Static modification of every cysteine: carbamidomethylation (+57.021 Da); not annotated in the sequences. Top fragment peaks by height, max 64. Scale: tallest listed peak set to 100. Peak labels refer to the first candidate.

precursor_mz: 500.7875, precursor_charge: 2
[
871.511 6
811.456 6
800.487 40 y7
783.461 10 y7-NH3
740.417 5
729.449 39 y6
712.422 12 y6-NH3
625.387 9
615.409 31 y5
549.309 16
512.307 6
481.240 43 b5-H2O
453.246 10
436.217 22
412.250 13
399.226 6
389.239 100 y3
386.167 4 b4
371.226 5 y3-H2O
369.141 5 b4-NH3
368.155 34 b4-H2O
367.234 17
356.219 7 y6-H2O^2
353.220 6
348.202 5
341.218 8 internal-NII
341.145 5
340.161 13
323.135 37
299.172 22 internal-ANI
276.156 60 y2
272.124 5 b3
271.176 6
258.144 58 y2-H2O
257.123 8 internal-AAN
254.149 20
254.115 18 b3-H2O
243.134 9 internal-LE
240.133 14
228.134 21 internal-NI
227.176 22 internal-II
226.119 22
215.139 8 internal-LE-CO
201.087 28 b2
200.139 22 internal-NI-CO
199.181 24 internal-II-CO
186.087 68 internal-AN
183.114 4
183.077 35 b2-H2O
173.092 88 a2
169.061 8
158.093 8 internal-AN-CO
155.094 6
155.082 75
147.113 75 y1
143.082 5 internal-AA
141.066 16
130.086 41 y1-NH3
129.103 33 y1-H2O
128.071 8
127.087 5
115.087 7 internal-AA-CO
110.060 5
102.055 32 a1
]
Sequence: EAANIILEK
Match probability: 99%
PTMs: none | Elemental formula: C44H77N11O15 | Calculated mass: 999.5601 Da | Error: +0.4 ppm | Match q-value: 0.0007 | Residues whose order the peaks leave open: E1-A2

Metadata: Protein cleavage by trypsin. Fragment spectra were generated by HCD and measured on Q Exactive HF.